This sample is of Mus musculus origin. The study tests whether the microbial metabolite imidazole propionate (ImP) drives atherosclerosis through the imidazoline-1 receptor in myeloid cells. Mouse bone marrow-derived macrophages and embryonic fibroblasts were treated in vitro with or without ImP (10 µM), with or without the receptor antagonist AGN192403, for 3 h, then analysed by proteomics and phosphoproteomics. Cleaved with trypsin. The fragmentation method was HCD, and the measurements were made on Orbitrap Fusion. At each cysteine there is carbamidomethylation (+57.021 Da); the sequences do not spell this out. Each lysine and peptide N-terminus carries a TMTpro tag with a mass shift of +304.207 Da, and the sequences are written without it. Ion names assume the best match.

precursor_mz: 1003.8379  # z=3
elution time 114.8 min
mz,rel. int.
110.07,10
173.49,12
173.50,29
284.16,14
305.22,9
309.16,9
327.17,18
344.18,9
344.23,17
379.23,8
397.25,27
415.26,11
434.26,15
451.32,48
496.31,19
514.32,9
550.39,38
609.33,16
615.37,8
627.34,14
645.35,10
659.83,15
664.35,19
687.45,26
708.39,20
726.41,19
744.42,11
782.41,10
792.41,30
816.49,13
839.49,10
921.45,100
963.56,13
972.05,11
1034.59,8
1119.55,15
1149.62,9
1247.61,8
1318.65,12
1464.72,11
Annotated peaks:
110.07,imm. H
305.22,whole tag
309.16,internal PTQ-18
327.17,internal PTQ
344.23,y3^2
434.26,b1
451.32,y1
550.39,y2
664.35,b3
687.45,y3
782.41,y11^2
792.41,b4
816.49,y4
921.45,b5
963.56,y5
1034.59,y6
1119.55,b7
1149.62,y7
1247.61,b8
1318.65,b9
1464.72,y10
Possible identities:
  ETEQEPTQAQVEDADAFEHVK (confident, 99%)
Formula: C117[13C]14H203N29[15N]4O47 | Calculated mass: 3008.4860 Da | Error: +1.9 ppm | Intensity explained: 62% | Bonds covered: 16 of 20 | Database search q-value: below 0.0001 | Protein's organism: Mus musculus | Measured neutral mass: 3008.492 Da | Order not fixed by the main ion series: T2-E3, P6-T7, E12-A14